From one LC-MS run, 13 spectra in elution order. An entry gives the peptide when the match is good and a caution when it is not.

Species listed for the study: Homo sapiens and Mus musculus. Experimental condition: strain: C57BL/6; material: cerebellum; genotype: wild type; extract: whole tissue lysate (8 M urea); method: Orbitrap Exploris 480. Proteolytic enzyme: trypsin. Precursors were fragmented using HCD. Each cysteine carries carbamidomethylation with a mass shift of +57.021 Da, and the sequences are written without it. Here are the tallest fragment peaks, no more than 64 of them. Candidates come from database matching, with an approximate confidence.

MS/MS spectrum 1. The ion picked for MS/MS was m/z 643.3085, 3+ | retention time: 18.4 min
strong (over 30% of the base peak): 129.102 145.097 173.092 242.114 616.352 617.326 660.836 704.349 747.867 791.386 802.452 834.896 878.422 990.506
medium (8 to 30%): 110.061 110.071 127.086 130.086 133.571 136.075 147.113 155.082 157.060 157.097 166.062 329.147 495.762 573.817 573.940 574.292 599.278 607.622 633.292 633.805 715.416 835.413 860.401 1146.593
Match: ATSSSSSSSGVGMSVGQGR(me)GK, good, 85%; else anything else, speculative, 15%
Mods: methylation on R19; Error: -1.5 ppm; Backbone bonds with an ion: 13 of 20; Measured neutral mass: 1926.904 Da; Stretches of unproven order: A1-T2, G10-V11, G12-M13, G16-G20
Peaks accounted for:
129.102: y1-H2O
130.086: y1-NH3
145.097: a2
147.113: y1
155.082: b2-H2O
157.097: GV internal
173.092: b2
242.114: b3-H2O
329.147: b4-H2O
495.762: y10(2+)
573.817: y12(2+)
616.352: y6
617.326: y13(2+)
660.836: y14(2+)
704.349: y15(2+)
715.416: y7
747.867: y16(2+)
791.386: y17(2+)
802.452: y8
834.896: y18(2+)
878.422: y19(2+)
990.506: y10
1146.593: y12

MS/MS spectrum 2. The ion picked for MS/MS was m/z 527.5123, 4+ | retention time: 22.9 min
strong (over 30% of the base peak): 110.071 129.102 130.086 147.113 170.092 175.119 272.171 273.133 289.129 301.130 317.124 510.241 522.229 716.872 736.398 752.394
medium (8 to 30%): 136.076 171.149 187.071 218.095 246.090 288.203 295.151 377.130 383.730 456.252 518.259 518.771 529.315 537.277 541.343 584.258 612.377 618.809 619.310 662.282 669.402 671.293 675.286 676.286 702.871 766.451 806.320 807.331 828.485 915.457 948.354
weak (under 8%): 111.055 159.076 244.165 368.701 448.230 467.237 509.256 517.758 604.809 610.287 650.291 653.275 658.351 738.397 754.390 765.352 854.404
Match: DASPGRGSHSQSSSPGALT(-h2o)LGR, speculative, 35%; else anything else, fair, 65%
Measured neutral mass: 2106.020 Da
Peaks accounted for:
110.071: H immonium
159.076: a2
175.119: y1
187.071: b2
383.730: y8(2+)
541.343: y5
584.258: b12(2+)
612.377: y6
662.282: b14-H2O(2+)
669.402: y7
671.293: b14(2+)
766.451: y8

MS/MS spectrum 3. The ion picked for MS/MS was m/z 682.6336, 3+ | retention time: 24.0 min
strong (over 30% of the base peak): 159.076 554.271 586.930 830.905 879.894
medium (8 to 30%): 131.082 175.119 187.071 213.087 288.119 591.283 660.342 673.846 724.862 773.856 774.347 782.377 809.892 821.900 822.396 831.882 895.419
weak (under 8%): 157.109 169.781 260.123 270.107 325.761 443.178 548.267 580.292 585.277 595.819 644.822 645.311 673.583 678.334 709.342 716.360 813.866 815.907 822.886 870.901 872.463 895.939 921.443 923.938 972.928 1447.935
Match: TGEPDEEEGTFRSS(ph)IRR, tentative, 40%; else TGEPDEEEGTFRS(ph)SIRR, tentative, 40%; else TGEPDEEEGT(ph)FRSSIRR, speculative, 15%
Measured neutral mass: 2044.879 Da
Peaks accounted for under the best match:
131.082: a2
157.109: y1-H2O
159.076: b2
175.119: y1
187.071: GE internal
213.087: PD internal
260.123: a3
270.107: b3-H2O
288.119: b3
580.292: y9(2+)
586.930: y14(3+)
595.819: y10-H3PO4(2+)
644.822: y10(2+)
660.342: y11-H3PO4(2+)
709.342: y11(2+)
724.862: y12-H3PO4(2+)
773.856: y12(2+)
782.377: y13-H3PO4(2+)
830.905: y14-H3PO4(2+)
870.901: y14-H2O(2+)
879.894: y14(2+)
895.419: y15-H3PO4(2+)
923.938: y16-H3PO4(2+)
972.928: y16(2+)

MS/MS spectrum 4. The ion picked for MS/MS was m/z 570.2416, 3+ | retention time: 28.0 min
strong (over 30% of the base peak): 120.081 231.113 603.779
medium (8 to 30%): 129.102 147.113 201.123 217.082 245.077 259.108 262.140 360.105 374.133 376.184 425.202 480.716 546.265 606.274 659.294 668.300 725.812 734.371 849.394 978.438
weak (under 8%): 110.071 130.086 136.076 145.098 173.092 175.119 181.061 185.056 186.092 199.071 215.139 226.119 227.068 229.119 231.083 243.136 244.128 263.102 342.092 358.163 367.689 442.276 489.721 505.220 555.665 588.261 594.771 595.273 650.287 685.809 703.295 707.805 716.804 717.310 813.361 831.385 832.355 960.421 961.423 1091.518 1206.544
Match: (pyro)-EFDEDLEDKTENDK, fair, 70%; else anything else, speculative, 30%
Measured neutral mass: 1707.703 Da
Peaks accounted for:
120.081: F immonium
129.102: y1-H2O
130.086: y1-NH3
147.113: y1
201.123: DL-CO internal
215.139: LE-CO internal
217.082: DE-CO internal
227.068: DE-H2O internal
229.119: DL internal
231.113: a2
243.136: LE internal
244.128: y2-H2O
245.077: DE internal
259.108: b2
262.140: y2
263.102: FD internal
342.092: DED-H2O internal
358.163: EDL internal
360.105: DED internal
367.689: y6(2+)
374.133: b3
376.184: y3
425.202: y7(2+)
480.716: y8-H2O(2+)
489.721: y8(2+)
505.220: y4
546.265: y9(2+)
588.261: y5-H2O
594.771: y10-H2O(2+)
595.273: y10-NH3(2+)
603.779: y10(2+)
606.274: y5
659.294: y11-H2O(2+)
668.300: y11(2+)
716.804: y12-H2O(2+)
717.310: y12-H2O(2+) 13C
725.812: y12(2+)
734.371: y6
831.385: y7-H2O
849.394: y7
960.421: y8-H2O
961.423: y8-NH3
978.438: y8
1091.518: y9
1206.544: y10

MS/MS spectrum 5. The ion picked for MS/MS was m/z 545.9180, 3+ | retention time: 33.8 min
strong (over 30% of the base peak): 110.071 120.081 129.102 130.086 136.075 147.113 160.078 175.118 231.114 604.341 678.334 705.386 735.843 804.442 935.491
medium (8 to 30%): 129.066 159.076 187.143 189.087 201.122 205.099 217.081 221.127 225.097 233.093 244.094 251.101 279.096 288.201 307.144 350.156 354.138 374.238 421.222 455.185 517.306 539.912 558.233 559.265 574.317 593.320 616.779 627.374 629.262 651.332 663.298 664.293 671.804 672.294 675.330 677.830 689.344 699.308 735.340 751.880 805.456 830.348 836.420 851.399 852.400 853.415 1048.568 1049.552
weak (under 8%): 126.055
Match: QFQDAGH(ox)FDAENIK, fair, 70%; else anything else, speculative, 30%
Measured neutral mass: 1634.732 Da
Peaks accounted for:
110.071: H immonium
120.081: F immonium
129.102: y1-H2O
130.086: y1-NH3
147.113: y1
244.094: DAG internal
374.238: y3
539.912: p-H2O(3+)
558.233: b10-H2O(2+)
559.265: y10(2+)
574.317: y5
616.779: y11(2+)
629.262: b6-H2O
671.804: y12-H2O(2+)
672.294: y12-NH3(2+)
689.344: y6
836.420: y7

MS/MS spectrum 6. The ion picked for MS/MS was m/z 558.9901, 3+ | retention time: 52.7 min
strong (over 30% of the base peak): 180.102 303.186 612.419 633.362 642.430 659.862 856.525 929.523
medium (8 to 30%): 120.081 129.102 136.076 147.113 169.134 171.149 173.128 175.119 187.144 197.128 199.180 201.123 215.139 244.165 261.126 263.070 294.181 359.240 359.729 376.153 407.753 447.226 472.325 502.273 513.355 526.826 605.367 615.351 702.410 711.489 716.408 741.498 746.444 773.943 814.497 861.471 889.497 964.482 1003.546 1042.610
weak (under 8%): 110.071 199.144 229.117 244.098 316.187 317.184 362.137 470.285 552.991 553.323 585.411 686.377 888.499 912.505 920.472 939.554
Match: LFQRVIGIN(deam)ELFPK, speculative, 25%; else anything else, fair, 75%
Measured neutral mass: 1673.948 Da
Peaks accounted for:
120.081: F immonium
129.102: y1-H2O
147.113: y1
244.165: y2
317.184: y5(2+)
407.753: b7(2+)
552.991: p-H2O(3+)
553.323: p-NH3(3+)
615.351: y5-H2O
633.362: y5
716.408: b12(2+)
814.497: b7
861.471: y7
1042.610: b9

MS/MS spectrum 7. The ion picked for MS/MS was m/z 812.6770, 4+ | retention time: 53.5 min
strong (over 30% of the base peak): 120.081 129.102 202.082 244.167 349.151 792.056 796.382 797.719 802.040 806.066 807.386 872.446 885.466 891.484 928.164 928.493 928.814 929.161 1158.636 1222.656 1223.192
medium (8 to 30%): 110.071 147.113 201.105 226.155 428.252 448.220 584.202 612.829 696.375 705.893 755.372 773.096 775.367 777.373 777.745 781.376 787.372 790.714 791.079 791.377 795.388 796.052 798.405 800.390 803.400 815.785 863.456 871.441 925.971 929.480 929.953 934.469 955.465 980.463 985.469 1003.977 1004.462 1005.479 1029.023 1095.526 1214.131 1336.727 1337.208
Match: SNFVQPMQGEVIR(me2)PPLTTPAHTTQPTPFK, speculative, 30%; else anything else, fair, 70%
Measured neutral mass: 3246.679 Da
Peaks accounted for:
110.071: H immonium
120.081: F immonium
129.102: y1-H2O
147.113: y1
202.082: b2
349.151: b3
448.220: b4
612.829: y11(2+)
891.484: y24(3+)
1158.636: y21(2+)
1214.131: y22-NH3(2+)
1222.656: y22(2+)
1336.727: y24(2+)

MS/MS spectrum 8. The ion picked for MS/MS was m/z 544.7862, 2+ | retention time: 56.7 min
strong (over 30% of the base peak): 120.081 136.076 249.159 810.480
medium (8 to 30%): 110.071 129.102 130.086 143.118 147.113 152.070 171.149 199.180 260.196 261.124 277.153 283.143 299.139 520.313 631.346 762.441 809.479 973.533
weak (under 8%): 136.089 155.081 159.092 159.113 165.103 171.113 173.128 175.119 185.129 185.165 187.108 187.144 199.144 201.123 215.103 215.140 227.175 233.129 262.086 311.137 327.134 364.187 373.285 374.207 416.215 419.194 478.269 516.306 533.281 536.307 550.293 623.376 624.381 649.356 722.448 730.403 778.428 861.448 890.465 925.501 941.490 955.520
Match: no confident match
Measured neutral mass: 1087.558 Da

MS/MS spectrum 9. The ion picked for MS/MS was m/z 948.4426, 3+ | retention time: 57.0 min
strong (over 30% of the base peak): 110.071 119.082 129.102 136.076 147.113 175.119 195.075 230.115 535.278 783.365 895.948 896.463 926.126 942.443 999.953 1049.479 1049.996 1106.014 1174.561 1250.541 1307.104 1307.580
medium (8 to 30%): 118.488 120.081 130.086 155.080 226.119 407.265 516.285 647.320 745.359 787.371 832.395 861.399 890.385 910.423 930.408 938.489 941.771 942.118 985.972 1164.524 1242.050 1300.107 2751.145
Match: IMYSHLVDYFPEYDGPQRDAQAAR via the M+1 peak, good, 90%
Mods: none; Backbone bonds with an ion: 10 of 23; Measured neutral mass: 2842.306 Da (M+1 peak); Stretches of unproven order: M2-S4, Y9-F10, P11-D14, G15-D19, A20-A23
Peaks accounted for:
110.071: H immonium
120.081: F immonium
136.076: Y immonium
175.119: y1
516.285: y5
535.278: y10(2+)
745.359: b6
787.371: y14(2+)
910.423: y23(3+)
942.118: p-H2O(3+)
942.443: y16(2+)
999.953: y17(2+)
1049.479: y18(2+)
1106.014: y19(2+)
1174.561: y20(2+)

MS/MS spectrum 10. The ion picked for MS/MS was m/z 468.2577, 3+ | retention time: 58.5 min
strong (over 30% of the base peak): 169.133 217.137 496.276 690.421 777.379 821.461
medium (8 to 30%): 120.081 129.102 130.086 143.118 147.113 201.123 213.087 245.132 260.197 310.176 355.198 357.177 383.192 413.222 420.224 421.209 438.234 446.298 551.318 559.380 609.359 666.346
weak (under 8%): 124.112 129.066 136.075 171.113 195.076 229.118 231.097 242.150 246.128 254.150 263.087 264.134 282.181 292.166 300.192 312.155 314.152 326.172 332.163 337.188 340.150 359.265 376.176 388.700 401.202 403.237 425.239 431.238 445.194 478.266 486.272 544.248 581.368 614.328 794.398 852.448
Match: AVT(-h2o)EILQDIQYK, tentative, 45%; else AVTE(-h2o)ILQDIQYK, speculative, 20%; else anything else, speculative, 35%
Measured neutral mass: 1401.751 Da
Peaks accounted for under the best match:
129.102: y1-H2O
130.086: y1-NH3
136.075: Y immonium
143.118: a2
147.113: y1
171.113: b2
254.150: b3
292.166: y2-H2O
310.176: y2
312.155: VT(-h2o)E internal
326.172: T(-h2o)EI internal
355.198: a4
357.177: LQD internal
383.192: b4
388.700: y6-H2O(2+)
420.224: y3-H2O
421.209: y3-NH3
425.239: VT(-h2o)EI internal
438.234: y3
478.266: b5-H2O
496.276: b5
551.318: y4
581.368: a6
609.359: b6
666.346: y5
777.379: y6-NH3
794.398: y6
852.448: b8

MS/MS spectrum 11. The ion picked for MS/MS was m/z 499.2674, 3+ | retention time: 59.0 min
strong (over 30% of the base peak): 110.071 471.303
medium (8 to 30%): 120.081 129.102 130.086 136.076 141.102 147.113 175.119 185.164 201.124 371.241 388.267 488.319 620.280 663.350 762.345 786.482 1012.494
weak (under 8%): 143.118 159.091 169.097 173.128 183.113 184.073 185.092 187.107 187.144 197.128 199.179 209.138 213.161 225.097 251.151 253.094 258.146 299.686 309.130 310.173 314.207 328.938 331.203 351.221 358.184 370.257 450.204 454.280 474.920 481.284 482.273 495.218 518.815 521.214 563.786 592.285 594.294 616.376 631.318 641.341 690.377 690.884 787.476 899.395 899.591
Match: APSLLLHMSSFYK via the M+2 peak, firm, 99%
Mods: none; Backbone bonds with an ion: 8 of 12; Measured neutral mass: 1494.780 Da (M+2 peak); Stretches of unproven order: S3-L5, S9-F11
Peaks accounted for:
110.071: H immonium
120.081: F immonium
129.102: y1-H2O
130.086: y1-NH3
136.076: Y immonium
141.102: a2
147.113: y1
169.097: b2
310.173: y2
314.207: SLL internal
450.204: y7(2+)
474.920: y12(3+)
631.318: y5
663.350: y11(2+)
762.345: y6
899.395: y7
1012.494: y8

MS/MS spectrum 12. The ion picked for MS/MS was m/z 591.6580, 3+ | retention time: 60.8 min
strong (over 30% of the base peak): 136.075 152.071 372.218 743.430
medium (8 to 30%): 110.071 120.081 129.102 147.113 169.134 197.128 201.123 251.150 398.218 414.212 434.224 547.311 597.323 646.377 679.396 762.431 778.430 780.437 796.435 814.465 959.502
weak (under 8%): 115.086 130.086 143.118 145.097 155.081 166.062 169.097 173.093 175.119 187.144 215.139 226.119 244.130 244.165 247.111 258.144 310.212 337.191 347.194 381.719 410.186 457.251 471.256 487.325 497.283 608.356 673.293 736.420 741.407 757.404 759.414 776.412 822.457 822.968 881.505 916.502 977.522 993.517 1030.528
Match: unknown
Measured neutral mass: 1771.952 Da

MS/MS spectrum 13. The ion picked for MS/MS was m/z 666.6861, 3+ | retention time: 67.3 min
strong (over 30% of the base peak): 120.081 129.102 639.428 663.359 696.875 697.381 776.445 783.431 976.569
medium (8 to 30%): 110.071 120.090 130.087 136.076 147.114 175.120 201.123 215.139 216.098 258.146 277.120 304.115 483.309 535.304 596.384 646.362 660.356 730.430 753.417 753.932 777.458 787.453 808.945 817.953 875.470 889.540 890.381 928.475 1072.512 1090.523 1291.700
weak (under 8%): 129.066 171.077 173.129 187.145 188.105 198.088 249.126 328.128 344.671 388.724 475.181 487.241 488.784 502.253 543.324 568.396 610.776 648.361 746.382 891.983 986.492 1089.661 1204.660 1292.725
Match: QSFELTSDLSILQMTRK via the M+1 peak, firm, 99%
Mods: none; Backbone bonds with an ion: 13 of 16; Measured neutral mass: 1997.036 Da (M+1 peak); Stretches of unproven order: Q1-S2, M14-R16
Peaks accounted for:
120.081: F immonium
129.102: y1-H2O
130.087: y1-NH3
147.114: y1
173.129: LS-CO internal
187.145: LT-CO internal
188.105: a2
198.088: b2-H2O
201.123: LS internal
215.139: LT internal
216.098: b2
249.126: FE-CO internal
277.120: FE internal
304.115: TSD internal
388.724: y6(2+)
475.181: b4-NH3
488.784: y8(2+)
535.304: y4
646.362: y11(2+)
660.356: p-H2O(3+)
663.359: y5
696.875: y12(2+)
697.381: y12(2+) 13C
753.417: y13(2+)
776.445: y6
808.945: y14-H2O(2+)
817.953: y14(2+)
889.540: y7
890.381: b8-H2O
976.569: y8
1089.661: y9
1090.523: b10-H2O
1204.660: y10
1291.700: y11